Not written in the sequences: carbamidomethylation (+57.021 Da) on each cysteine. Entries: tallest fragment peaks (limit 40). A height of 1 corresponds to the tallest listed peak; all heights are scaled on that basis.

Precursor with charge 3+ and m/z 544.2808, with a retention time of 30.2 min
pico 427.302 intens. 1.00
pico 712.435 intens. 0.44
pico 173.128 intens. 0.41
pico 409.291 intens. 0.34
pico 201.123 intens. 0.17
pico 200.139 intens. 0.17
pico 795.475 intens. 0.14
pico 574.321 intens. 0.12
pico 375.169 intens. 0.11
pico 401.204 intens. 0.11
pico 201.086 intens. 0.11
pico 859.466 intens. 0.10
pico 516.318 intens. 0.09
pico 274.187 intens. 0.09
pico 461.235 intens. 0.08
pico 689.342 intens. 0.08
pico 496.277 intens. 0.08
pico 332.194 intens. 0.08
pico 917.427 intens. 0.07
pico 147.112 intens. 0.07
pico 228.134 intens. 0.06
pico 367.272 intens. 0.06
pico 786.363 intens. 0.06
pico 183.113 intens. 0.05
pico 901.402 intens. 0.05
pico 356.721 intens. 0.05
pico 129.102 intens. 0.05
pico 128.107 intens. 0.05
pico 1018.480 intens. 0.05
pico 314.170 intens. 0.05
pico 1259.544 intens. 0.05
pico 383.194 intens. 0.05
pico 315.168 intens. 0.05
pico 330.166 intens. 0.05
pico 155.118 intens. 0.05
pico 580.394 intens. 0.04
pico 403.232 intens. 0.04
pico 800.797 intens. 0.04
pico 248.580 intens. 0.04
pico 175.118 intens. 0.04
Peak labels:
147.112: y1 +K
332.194: y3 +NA
461.235: y4 +E
574.321: y5 +L
689.342: y6 +D
917.427: y8 +NN
1018.480: y9 +T
201.123: b2 +TV
330.166: b3 +E
401.204: b4 +A
129.102: y1-H2O
200.139: y2-H2O
315.168: y3-NH3
786.363: y7-NH3
183.113: b2-H2O
383.194: b4-H2O
496.277: b5-H2O
173.128: a2
314.170: int. EAL
Plausible peptides:
1) TVEALVTNNDLENAK (very high, 99%)
Modified residues: none | Formula: C68H115N19O27 | Bond coverage: 10 of 14 | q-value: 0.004 | Observed mass: 1629.821 Da | Order taken from the database: T1-V2, L5-V6, N13-A14

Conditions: The digesting enzyme was trypsin. Run on Q Exactive HF, fragmented with HCD.